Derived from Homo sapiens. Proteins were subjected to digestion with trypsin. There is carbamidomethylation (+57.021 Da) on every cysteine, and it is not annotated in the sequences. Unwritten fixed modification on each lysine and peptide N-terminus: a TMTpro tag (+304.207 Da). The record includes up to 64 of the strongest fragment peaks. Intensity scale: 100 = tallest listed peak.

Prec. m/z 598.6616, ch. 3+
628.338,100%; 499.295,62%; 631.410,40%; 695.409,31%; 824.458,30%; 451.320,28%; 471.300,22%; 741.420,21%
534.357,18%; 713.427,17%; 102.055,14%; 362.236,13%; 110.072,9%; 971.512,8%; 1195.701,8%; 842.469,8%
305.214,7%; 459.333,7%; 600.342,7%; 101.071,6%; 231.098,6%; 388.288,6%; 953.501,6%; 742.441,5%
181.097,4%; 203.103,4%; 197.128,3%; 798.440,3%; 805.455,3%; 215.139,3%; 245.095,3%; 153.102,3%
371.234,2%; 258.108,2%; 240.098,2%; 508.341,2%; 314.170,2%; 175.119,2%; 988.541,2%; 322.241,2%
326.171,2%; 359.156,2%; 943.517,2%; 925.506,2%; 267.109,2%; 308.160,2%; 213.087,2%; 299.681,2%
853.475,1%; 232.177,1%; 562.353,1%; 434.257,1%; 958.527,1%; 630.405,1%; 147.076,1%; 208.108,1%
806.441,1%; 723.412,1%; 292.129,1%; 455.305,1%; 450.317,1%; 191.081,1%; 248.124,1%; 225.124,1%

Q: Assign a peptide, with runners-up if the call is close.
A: GHEITEQPM(ox)K
Reliability: very strong

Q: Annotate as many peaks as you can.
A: b3 at 628.338 | b2 at 499.295 | y3-CH4SO at 631.410 | y3 at 695.409 | b5-H2O at 824.458 | y1 at 451.320 | a2 at 471.300 | b4 at 741.420 | y2-CH4SO at 534.357 | a4 at 713.427 | imm. E at 102.055 | b1 at 362.236 | imm. H at 110.072 | b6 at 971.512 | b5 at 842.469 | cleaved tag at 305.214 | a3 at 600.342 | imm. Q at 101.071 | int. TE at 231.098 | b6-H2O at 953.501 | int. TE-CO at 203.103 | int. IT-H2O at 197.128 | y4-H2O at 805.455 | int. IT at 215.139 | int. PM(ox) at 245.095 | int. EQ at 258.108 | int. EQ-H2O at 240.098 | int. TEQ at 359.156 | a6 at 943.517 | int. HE at 267.109 | int. TE-H2O at 213.087 | y2++ at 299.681 | y4-NH3 at 806.441 | b4-H2O at 723.412

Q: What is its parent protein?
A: Arylsulfatase F (ARSF, P54793), residues 250 to 259.

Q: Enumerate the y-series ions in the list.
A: y1, y2 and y3.

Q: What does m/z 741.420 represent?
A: m/z 741.420 = b4; the first 4 residues (GHEI), charge 1+.